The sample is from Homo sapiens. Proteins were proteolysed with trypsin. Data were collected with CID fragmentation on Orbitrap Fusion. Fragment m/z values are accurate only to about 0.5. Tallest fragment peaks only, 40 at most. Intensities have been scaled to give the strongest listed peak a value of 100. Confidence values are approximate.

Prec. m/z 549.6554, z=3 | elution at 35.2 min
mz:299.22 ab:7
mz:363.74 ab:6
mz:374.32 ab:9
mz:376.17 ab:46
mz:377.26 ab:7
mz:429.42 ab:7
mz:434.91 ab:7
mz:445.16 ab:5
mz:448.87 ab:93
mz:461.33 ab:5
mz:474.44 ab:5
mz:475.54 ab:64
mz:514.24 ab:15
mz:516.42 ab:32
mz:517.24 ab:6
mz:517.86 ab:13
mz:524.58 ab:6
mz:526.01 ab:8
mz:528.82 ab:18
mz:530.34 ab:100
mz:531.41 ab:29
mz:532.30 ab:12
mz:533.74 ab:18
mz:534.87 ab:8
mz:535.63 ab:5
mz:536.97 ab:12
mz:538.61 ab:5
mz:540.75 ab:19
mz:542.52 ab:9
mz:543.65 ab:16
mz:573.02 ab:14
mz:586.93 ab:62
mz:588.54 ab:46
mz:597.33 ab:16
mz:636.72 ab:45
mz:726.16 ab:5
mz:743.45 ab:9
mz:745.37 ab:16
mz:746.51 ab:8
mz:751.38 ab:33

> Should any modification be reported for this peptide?
Yes. Modification(s): a TMT 6/10/11-plex tag on the N-terminus, acetylation on K5 and a TMT 6/10/11-plex tag on K9.

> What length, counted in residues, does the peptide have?
9 residues in total.

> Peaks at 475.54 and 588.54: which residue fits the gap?
They sit 113.00 apart, and that matches leucine or isoleucine (L/I) (residue mass 113.08).

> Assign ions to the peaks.
475.54: y2
588.54: y3
751.38: y4
461.33: y5^2+
526.01: y6^2+
597.33: b3
299.22: b3^2+
363.74: b4^2+
448.87: b5^2+
530.34: b6^2+
586.93: b7^2+
636.72: b8^2+
376.17: y1 or y4^2+
543.65: precursor-H2O^3+

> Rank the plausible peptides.
- [TMT6plex]-TEHEK[Acetyl]YLVK[TMT6plex] | 0.99